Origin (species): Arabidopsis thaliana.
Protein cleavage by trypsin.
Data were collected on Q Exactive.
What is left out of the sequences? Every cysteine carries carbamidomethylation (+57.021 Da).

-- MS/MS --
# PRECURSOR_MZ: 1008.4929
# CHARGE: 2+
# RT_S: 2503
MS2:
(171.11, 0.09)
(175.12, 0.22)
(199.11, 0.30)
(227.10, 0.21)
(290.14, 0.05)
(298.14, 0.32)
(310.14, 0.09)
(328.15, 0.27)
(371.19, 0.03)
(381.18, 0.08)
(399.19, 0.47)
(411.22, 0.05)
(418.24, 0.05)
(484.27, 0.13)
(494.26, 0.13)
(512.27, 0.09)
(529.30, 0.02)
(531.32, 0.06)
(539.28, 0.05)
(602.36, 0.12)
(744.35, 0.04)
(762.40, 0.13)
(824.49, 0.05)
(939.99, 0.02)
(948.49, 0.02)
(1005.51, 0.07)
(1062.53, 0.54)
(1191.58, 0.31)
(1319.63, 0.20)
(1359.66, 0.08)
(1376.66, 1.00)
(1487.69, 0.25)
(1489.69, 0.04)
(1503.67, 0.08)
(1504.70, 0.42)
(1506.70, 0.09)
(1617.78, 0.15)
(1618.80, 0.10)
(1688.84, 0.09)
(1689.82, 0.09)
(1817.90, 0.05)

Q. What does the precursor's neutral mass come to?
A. By the relation M = (m/z − 1.00728) × 2, M is 2014.971 Da.

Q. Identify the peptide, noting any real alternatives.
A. TPEALQGQEGGSVCALKDR (very high)

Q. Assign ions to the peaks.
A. a_2 171.11 | y_1 175.12 | b_2 199.11 | int. PE 227.10 | y_2 290.14 | int. PEA 298.14 | b_3-H2O 310.14 | b_3 328.15 | a_4 371.19 | b_4-H2O 381.18 | b_4 399.19 | int. PEAL 411.22 | y_3 418.24 | a_5 484.27 | b_5-H2O 494.26 | b_5 512.27 | y_4 531.32 | int. PEALQ 539.28 | y_5 602.36 | y_14-NH3++ 744.35 | y_6 762.40 | y_8 948.49 | y_9 1005.51 | y_10 1062.53 | y_11 1191.58 | y_12 1319.63 | y_13 1376.66 | y_14-NH3 1487.69 | y_14 1504.70 | y_15 1617.78 | y_16 1688.84 | y_17 1817.90